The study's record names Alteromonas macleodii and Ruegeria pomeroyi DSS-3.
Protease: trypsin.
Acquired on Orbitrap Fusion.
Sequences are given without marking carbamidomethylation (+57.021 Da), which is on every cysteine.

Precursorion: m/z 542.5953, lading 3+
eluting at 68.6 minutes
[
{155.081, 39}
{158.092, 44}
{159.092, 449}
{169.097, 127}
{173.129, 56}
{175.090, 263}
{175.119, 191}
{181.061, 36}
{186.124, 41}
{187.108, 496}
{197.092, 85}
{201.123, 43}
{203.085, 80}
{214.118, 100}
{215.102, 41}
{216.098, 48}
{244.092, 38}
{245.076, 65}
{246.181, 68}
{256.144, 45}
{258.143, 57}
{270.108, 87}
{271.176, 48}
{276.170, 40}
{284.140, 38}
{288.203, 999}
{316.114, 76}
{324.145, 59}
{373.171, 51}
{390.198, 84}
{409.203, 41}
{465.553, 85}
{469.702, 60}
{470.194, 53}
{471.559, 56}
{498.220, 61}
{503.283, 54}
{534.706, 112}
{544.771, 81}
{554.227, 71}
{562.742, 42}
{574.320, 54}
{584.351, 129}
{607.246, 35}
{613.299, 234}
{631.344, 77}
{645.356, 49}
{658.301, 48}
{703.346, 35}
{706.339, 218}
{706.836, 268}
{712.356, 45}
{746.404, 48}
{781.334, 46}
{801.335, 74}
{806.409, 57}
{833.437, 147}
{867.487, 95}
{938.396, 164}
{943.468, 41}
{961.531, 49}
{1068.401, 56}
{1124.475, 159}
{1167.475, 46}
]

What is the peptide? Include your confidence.
DVWHERGDVEDLR - highly likely

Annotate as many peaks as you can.
288.203 (y2) | 187.108 (a2) | 159.092 (imm W) | 706.836 (y11^2+i) | 613.299 (y10^2) | 706.339 (y11^2) | 175.119 (y1) | 197.092 (b2-H2O) | 544.771 (y9^2) | 631.344 (y5) | 245.076 (internal ED) | 498.220 (b8^2) | 324.145 (internal WH) | 271.176 (y2-NH3) | 158.092 (y1-NH3) | 409.203 (y10^3) | 215.102 (b2)